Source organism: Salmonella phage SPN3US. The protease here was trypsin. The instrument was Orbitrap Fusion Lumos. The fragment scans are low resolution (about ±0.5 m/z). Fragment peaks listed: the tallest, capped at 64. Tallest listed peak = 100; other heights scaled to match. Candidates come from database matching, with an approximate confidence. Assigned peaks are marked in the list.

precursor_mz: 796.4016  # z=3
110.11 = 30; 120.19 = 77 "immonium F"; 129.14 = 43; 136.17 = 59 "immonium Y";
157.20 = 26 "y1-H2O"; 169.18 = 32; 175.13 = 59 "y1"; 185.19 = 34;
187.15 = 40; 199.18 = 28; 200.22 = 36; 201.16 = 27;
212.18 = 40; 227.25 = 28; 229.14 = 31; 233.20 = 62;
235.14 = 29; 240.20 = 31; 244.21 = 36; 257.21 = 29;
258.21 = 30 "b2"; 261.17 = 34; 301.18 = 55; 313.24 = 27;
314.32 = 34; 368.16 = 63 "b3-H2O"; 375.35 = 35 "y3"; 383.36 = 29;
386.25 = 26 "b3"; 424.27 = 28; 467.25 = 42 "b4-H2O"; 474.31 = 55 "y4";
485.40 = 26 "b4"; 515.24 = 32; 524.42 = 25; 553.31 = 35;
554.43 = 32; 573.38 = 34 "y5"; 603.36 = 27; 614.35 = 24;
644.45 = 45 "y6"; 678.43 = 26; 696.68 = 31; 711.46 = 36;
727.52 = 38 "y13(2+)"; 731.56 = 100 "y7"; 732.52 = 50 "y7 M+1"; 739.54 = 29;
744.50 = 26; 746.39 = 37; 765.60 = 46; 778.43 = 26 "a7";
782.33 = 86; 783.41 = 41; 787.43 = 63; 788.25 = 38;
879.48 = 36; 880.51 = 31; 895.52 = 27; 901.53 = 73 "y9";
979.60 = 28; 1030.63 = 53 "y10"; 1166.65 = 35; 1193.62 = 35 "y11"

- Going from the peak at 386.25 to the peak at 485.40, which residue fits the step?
  Observed difference: 99.15. Matching residue: valine (V). Residue mass: 99.07.

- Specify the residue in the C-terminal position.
  Arginine, symbol R.

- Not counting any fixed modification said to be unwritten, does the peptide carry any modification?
  Modifications to report: none.

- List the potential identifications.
  - EQQVSFSQPYYEGLSAVVVTR | 0.99

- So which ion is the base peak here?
  Ion y7 is the peak at m/z 731.56: the last 7 residues (SAVVVTR), charge 1+.

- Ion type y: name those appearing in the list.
  y1, y3, y4, y5, y6, y7, y9, y10, y11 and y13.

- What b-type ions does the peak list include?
  b2, b3 and b4.

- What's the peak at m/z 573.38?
  That's y5 at m/z 573.38, in other words the last 5 residues (VVVTR), charge 1+.